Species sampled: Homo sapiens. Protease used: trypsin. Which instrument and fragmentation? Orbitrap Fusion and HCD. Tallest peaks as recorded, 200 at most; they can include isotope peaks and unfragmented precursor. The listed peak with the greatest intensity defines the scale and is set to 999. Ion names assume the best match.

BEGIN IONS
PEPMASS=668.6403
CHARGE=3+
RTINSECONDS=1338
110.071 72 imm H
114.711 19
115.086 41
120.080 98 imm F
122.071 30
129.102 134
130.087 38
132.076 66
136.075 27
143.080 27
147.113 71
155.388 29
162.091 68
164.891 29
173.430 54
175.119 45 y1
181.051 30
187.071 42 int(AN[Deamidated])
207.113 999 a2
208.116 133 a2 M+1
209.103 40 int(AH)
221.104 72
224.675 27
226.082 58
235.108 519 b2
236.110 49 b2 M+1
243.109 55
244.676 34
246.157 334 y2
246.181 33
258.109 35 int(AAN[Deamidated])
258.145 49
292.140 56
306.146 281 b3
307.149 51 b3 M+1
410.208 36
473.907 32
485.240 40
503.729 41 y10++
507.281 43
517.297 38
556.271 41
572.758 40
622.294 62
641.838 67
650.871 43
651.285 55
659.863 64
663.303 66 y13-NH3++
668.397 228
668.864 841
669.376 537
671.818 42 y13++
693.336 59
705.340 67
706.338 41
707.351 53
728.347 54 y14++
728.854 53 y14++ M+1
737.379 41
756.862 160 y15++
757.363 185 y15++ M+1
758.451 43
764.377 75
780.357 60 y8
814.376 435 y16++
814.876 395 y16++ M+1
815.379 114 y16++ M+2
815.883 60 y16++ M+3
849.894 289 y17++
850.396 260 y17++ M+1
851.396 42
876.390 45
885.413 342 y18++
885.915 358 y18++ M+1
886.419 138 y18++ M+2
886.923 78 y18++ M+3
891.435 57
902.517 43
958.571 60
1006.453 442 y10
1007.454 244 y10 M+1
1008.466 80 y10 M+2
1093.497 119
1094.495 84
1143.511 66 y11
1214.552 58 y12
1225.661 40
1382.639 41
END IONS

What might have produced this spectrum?
SFAAN[Deamidated]GIQAHPESSTGSDAR (0.98)